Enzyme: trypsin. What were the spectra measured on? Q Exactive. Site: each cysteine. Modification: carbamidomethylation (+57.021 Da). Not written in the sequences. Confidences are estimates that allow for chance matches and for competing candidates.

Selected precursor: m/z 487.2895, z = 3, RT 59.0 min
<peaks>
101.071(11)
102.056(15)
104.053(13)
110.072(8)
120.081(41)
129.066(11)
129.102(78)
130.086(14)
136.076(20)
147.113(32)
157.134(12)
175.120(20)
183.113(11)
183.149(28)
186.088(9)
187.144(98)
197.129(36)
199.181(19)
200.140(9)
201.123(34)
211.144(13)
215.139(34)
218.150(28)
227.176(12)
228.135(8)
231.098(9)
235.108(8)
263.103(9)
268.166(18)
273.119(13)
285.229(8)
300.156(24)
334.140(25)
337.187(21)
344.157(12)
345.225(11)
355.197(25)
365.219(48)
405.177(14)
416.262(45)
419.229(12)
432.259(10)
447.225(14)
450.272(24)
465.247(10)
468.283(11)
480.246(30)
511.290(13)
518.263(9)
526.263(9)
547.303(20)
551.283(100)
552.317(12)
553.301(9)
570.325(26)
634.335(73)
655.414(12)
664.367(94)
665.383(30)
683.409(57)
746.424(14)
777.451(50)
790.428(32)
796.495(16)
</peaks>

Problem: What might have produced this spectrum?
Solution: SKPIGSILLADFAK
Conf.: near certain, 99%
Next best: nothing close

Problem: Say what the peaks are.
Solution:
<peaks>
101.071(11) n/a
102.056(15) n/a
104.053(13) n/a
110.072(8) n/a
120.081(41) imm. F
129.066(11) n/a
129.102(78) y1-H2O+
130.086(14) y1-NH3+
136.076(20) n/a
147.113(32) y1+
157.134(12) n/a
175.120(20) n/a
183.113(11) y3++
183.149(28) n/a
186.088(9) n/a
187.144(98) n/a
197.129(36) n/a
199.181(19) n/a
200.140(9) y2-H2O+
201.123(34) y2-NH3+
211.144(13) n/a
215.139(34) n/a
218.150(28) y2+
227.176(12) n/a
228.135(8) n/a
231.098(9) n/a
235.108(8) n/a
263.103(9) n/a
268.166(18) internal PIG
273.119(13) n/a
285.229(8) n/a
300.156(24) internal LAD
334.140(25) internal ADF
337.187(21) n/a
344.157(12) n/a
345.225(11) n/a
355.197(25) internal PIGS
365.219(48) y3+
405.177(14) internal ADFA
416.262(45) n/a
419.229(12) n/a
432.259(10) n/a
447.225(14) internal LADF
450.272(24) n/a
465.247(10) n/a
468.283(11) internal PIGSI
480.246(30) y4+
511.290(13) n/a
518.263(9) n/a
526.263(9) n/a
547.303(20) n/a
551.283(100) y5+
552.317(12) b6-H2O+
553.301(9) b6-NH3+
570.325(26) b6+
634.335(73) n/a
655.414(12) a7+
664.367(94) y6+
665.383(30) n/a
683.409(57) b7+
746.424(14) n/a
777.451(50) y7+
790.428(32) n/a
796.495(16) b8+
</peaks>

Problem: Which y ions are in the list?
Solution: y1, y2, y3, y4, y5, y6 and y7.

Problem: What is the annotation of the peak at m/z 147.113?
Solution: The ion y1+ accounts for m/z 147.113: the last residue (K), charge 1+.

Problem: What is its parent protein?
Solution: Long-chain fatty acid--CoA ligase (FUT82_13610, A0AAE6IV50, Treponema phagedenis), residues 265 to 278; number of other genes with the same peptide: 1.